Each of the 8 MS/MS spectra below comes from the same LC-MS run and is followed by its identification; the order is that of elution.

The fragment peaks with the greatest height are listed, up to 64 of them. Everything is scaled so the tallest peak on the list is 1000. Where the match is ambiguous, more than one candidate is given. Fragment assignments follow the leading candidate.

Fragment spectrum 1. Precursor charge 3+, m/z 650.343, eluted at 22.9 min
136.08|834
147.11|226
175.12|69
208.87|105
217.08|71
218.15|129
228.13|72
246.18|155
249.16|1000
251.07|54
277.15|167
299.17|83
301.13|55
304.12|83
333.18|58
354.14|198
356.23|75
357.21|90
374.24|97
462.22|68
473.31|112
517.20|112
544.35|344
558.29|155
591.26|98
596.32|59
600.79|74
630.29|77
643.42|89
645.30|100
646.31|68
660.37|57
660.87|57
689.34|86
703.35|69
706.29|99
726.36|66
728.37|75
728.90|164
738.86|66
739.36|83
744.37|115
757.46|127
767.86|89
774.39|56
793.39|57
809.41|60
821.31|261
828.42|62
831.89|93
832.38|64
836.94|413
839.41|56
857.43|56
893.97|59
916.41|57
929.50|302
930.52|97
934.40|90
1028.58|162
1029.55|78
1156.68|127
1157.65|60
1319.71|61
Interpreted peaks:
147.11	y1
246.18	y2
374.24	y3
473.31	y4
544.35	y5
643.42	y6
757.46	y7
929.50	y9
1028.58	y10
1156.68	y11
660.37	y12++
728.90	y13++
836.94	y15++
558.29	y15+++
277.15	b2
630.29	b5
703.35	b12++
738.86	b13++
356.23	y3-H2O
357.21	y3-NH3
828.42	y15-NH3++
645.30	b11-NH3++
249.16	a2
217.08	internal SE
228.13	internal VQ
299.17	internal AVQ
301.13	internal HY
354.14	internal SEH
517.20	internal SEHY
136.08	immonium Y
660.87	y12++ iso1
739.36	b13++ iso1
Top hit: YISEHYKVGDNVAVQVK - secure
Chemical formula: C88H137N23O27
Neutral mass: 1948.007 Da
Residues the ladder does not order: Y1-I2, S3-E4, G9-D10

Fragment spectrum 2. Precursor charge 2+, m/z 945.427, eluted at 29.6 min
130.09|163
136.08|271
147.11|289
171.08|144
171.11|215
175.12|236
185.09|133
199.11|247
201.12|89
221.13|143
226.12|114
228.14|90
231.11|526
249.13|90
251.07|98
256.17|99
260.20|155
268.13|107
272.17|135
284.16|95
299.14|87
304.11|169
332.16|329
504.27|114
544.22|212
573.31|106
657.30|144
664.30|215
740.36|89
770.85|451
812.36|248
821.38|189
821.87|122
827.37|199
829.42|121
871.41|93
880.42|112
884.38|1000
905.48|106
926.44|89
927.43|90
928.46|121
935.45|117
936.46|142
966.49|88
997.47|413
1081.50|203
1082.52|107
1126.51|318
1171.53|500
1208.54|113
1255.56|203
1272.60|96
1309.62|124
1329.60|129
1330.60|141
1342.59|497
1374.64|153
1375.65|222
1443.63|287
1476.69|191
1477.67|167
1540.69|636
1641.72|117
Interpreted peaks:
147.11	y1
260.20	y2
504.27	y4
664.30	y5
827.37	y6
884.38	y7
997.47	y8
1126.51	y9
1255.56	y10
1342.59	y11
1443.63	y12
1540.69	y13
770.85	y13++
1641.72	y14
821.38	y14++
249.13	b2
130.09	y1-NH3
812.36	y14-H2O++
231.11	b2-H2O
332.16	b3-H2O
1208.54	b11-H2O
221.13	a2
171.11	internal IG
199.11	internal TP
544.22	internal PTSEE
136.08	immonium Y
Top hit: FTTPTSEEIGYC(cam)DEIK - secure
Chemical formula: C82H124N18O31S
Neutral mass: 1888.839 Da
Residues the ladder does not order: F1-T2, D13-E14

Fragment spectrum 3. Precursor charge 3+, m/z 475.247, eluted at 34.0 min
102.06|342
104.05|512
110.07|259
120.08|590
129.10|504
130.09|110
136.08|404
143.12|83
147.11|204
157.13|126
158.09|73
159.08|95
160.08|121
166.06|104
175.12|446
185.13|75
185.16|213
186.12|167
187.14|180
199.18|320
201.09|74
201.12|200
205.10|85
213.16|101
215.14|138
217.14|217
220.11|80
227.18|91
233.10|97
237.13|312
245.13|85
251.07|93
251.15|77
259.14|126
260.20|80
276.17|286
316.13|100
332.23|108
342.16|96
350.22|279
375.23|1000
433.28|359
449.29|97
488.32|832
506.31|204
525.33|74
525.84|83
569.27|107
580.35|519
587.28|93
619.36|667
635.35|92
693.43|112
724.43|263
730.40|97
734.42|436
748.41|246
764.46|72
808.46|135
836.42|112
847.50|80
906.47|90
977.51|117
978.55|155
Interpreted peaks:
175.12	y1
276.17	y2
375.23	y3
488.32	y4
619.36	y5
748.41	y6
906.47	y8
977.51	y9
233.10	b2
158.09	y1-NH3
259.14	y2-NH3
730.40	y6-H2O
316.13	b3-H2O
587.28	b6-H2O
205.10	a2
102.06	immonium E
104.05	immonium M
Top hit: MTTLASAEMIVTR - secure
Chemical formula: C59H106N16O20S2
Neutral mass: 1422.719 Da
Residues the ladder does not order: M1-T2, T3-L4, S6-A7

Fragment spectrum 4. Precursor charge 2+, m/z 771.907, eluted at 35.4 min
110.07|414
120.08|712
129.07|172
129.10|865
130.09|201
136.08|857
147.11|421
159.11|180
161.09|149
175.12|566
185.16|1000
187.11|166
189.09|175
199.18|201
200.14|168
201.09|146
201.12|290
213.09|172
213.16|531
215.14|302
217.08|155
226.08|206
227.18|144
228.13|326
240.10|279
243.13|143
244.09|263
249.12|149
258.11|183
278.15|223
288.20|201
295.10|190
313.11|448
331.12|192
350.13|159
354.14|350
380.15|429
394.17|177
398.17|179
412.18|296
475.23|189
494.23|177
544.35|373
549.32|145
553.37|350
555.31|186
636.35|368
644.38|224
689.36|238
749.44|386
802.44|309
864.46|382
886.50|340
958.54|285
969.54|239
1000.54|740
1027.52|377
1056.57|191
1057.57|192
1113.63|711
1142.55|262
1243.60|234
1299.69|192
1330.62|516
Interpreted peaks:
175.12	y1
288.20	y2
644.38	y5
886.50	y7
1000.54	y8
1113.63	y9
244.09	b2
331.12	b3
226.08	b2-H2O
313.11	b3-H2O
412.18	b4-H2O
Top hit: ENSVLNIEVQELR - secure
Chemical formula: C65H111N19O24
Neutral mass: 1541.799 Da
Residues the ladder does not order: E1-N2, I7-E8, V9-E11
Apparently also in the isolation window: VLSTDYDLSFQVR (2+), giving b2 213.16, y4 549.32, y5 636.35, y6 749.44, y7 864.46, y8 1027.52, y9 1142.55, y10 1243.60, y11 1330.62

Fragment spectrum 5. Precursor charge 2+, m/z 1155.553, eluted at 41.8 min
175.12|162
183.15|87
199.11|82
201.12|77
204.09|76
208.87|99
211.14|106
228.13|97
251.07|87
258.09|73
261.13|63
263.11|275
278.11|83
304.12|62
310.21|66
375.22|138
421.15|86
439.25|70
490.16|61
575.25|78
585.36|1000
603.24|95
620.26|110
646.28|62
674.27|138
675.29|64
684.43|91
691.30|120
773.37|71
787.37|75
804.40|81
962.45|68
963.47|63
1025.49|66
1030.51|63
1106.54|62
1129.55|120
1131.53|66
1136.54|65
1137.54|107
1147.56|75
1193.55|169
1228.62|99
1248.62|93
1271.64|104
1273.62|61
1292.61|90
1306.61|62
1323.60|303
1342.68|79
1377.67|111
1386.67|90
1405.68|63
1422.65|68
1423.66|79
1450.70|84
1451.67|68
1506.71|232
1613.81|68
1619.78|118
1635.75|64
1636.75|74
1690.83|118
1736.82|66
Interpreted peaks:
375.22	y3
585.36	y5
684.43	y6
1248.62	y11
1377.67	y12
1506.71	y13
1619.78	y14
1690.83	y15
620.26	b6
691.30	b7
804.40	b8
490.16	b5-NH3
603.24	b6-NH3
674.27	b7-NH3
787.37	b8-NH3
310.21	internal VPI
439.25	internal PIVE
Top hit: GGDYNLAIEEDC(cam)AFAVPIVEK - probable
Chemical formula: C102H156N24O35S
Neutral mass: 2309.091 Da
Residues the ladder does not order: G1-L6, D11-A15, P17-I18, V19-K21

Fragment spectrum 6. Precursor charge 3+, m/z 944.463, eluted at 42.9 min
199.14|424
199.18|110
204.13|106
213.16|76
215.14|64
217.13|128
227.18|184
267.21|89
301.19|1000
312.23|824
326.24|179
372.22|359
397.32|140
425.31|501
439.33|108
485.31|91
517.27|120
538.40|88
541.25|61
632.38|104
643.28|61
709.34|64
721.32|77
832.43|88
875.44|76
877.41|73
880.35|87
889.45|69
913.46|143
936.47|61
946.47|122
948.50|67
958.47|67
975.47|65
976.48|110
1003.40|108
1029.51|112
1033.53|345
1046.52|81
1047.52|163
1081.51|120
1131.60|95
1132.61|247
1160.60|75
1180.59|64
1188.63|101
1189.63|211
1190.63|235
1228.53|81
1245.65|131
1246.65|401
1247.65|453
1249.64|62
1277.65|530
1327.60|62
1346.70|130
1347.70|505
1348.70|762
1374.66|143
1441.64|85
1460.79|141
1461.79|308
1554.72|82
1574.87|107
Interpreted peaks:
936.47	y8
1033.53	y9
517.27	y9++
1180.59	y10
1277.65	y11
1003.40	b10
1228.53	b13
1327.60	b14
1441.64	b15
721.32	b15++
1554.72	b16
Top hit: SASDPSTGHYPGAVNIPFPNLFNAETK - probable
Chemical formula: C127H187N33O41
Neutral mass: 2830.367 Da
Residues the ladder does not order: S1-Y10, P11-A13, N20-K27

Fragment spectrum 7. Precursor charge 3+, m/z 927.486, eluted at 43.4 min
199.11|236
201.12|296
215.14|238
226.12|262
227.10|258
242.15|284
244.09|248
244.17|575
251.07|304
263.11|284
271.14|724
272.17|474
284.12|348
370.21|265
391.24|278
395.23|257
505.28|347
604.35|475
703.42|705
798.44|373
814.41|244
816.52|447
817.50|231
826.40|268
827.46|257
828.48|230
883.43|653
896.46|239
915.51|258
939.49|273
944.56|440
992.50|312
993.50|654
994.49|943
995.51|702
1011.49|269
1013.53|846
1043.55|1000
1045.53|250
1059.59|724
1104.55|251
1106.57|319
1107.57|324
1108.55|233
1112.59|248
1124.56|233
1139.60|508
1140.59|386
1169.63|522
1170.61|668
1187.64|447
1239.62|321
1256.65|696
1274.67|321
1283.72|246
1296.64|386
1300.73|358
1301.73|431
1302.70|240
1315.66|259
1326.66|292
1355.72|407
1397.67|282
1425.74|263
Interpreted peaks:
395.23	y3
1013.53	y9
1112.59	y10
1169.63	y11
1256.65	y12
1355.72	y13
391.24	b3
915.51	b9
1043.55	b10
1140.59	b11
1326.66	b13
1425.74	b14
370.21	y6-NH3++
939.49	y8-NH3
995.51	y9-H2O
1239.62	y12-NH3
284.12	internal EGP
Top hit: KVYAEGPGLQPEGVVSGVGAEFTIFTK - probable
Chemical formula: C128H198N30O39
Neutral mass: 2779.436 Da
Residues the ladder does not order: K1-Y3, A4-L9, E12-G13, G19-I24, F25-K27

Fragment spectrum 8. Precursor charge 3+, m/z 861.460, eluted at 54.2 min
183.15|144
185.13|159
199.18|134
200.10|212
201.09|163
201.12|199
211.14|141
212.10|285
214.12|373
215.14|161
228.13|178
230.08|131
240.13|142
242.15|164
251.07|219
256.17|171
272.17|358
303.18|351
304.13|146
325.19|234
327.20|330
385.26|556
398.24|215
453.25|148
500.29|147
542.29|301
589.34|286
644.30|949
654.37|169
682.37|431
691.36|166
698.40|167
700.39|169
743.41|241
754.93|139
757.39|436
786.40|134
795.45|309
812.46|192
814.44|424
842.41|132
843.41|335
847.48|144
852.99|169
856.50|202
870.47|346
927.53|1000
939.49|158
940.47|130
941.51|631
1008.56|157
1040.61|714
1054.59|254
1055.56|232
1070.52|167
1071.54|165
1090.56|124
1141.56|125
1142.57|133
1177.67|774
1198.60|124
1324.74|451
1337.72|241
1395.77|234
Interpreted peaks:
303.18	y2
644.30	y5
757.39	y6
870.47	y7
941.51	y8
1054.59	y9
256.17	b3
743.41	b7
856.50	b8
Top hit: AALIM(ox)QVLSLTDQQIALLPEDQR - probable
Chemical formula: C112H192N30O37S
Neutral mass: 2581.358 Da
Residues the ladder does not order: A1-L3, I4-V7, S9-Q14, P19-D21, Q22-R23

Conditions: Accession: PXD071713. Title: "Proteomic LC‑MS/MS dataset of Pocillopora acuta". This sample is of Pocillopora acuta origin. Protein cleavage by trypsin. Instrument = Q Exactive HF; fragmentation = HCD.